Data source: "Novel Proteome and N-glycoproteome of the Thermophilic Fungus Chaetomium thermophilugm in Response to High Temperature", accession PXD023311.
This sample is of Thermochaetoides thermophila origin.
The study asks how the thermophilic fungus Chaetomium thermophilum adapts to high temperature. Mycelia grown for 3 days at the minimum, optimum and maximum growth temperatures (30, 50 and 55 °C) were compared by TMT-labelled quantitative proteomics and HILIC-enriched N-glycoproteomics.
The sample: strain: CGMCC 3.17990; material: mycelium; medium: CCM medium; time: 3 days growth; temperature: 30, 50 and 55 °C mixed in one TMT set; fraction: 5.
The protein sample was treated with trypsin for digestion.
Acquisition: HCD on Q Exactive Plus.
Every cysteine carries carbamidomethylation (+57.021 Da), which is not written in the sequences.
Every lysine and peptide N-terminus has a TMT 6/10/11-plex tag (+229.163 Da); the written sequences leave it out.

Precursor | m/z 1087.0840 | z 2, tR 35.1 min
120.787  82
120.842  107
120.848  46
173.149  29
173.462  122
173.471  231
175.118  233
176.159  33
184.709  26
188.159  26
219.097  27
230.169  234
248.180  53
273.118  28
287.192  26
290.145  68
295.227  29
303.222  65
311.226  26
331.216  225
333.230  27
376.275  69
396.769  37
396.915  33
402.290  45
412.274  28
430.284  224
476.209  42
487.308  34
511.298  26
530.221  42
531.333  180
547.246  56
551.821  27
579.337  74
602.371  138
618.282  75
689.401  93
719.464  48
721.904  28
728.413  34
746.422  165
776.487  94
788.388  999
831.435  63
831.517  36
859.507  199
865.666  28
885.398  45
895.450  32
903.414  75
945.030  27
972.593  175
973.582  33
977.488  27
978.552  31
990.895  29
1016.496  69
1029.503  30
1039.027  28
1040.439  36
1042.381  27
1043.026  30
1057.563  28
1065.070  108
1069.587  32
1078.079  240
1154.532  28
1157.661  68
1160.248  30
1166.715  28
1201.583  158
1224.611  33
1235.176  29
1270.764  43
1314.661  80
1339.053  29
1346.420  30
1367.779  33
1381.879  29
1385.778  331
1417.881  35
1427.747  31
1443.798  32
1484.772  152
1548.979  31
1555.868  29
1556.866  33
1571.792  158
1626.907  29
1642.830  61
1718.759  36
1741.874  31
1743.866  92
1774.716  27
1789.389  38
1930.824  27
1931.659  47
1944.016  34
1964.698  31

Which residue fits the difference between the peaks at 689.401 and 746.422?
The gap amounts to 57.021; the matching residue is glycine (G) at residue mass 57.021.

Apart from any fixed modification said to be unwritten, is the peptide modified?
Negative.

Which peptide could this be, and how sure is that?
TVTASGLLNALDGLAAGEDR, 99%

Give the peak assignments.
m/z 175.12: y1
m/z 230.17: cleaved tag
m/z 273.12: y2-NH3
m/z 290.15: y2
m/z 303.22: a1
m/z 331.22: b1
m/z 402.29: a2
m/z 412.27: b2-H2O
m/z 430.28: b2
m/z 476.21: y4
m/z 530.22: y5-NH3
m/z 531.33: b3
m/z 547.25: y5
m/z 602.37: b4
m/z 618.28: y6
m/z 689.40: b5
m/z 728.41: b6-H2O
m/z 746.42: b6
m/z 788.39: y8
m/z 831.52: a7
m/z 859.51: b7
m/z 885.40: y9-H2O
m/z 903.41: y9
m/z 972.59: b8
m/z 1016.50: y10
m/z 1078.08: prec-H2O++
m/z 1157.66: b10
m/z 1201.58: y12
m/z 1270.76: b11
m/z 1314.66: y13
m/z 1367.78: b12-H2O
m/z 1385.78: b12
m/z 1427.75: y14
m/z 1484.77: y15
m/z 1571.79: y16
m/z 1626.91: b15
m/z 1642.83: y17
m/z 1743.87: y18

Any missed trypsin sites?
No missed sites.

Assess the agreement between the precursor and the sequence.
The computed m/z is 1087.0867; the error is therefore -2.5 ppm.

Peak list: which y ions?
y1, y2, y4, y5, y6, y8, y9, y10, y12, y13, y14, y15, y16, y17 and y18.